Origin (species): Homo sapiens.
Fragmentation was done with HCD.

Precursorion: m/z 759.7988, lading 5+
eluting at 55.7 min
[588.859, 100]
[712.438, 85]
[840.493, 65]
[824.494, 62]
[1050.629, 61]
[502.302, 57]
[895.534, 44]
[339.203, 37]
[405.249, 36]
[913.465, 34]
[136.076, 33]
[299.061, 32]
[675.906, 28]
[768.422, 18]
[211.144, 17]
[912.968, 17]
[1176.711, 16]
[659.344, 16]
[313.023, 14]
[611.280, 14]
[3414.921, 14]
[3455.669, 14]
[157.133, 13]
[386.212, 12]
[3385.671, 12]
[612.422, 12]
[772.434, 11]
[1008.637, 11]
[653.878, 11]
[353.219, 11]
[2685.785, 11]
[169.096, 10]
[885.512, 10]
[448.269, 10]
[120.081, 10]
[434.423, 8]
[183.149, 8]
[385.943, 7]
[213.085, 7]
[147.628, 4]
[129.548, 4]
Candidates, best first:
* PLPPPPLPLQPPFGPDFYSSDTEEPAIAPDLKPVR (0.90)
Calculated mass: 3793.9607 Da; Precursor error: -0.8 ppm; Backbone bonds with an ion: 11 of 34; Neutral mass: 3793.958 Da; Residues whose order the peaks leave open: P1-L2, P6-L7, P8-Q10, P11-Y18, S19-D21, T22-E24, P25-I27, P29-D30, L31-R35
Fragment matches:
- 588.86: y11++
- 712.44: b7
- 824.49: y7
- 1050.63: b10
- 502.30: b5
- 895.53: y8
- 339.20: internal PLQ
- 405.25: b4
- 913.47: y17++ isotope
- 136.08: immonium Y
- 768.42: y14++
- 211.14: b2
- 912.97: y17++
- 1176.71: y11
- 611.28: internal PPFGPD
- 612.42: y5
- 353.22: internal PAIA
- 169.10: internal PA
- 448.27: y8++
- 120.08: immonium F
- 183.15: a2
- 213.09: internal PD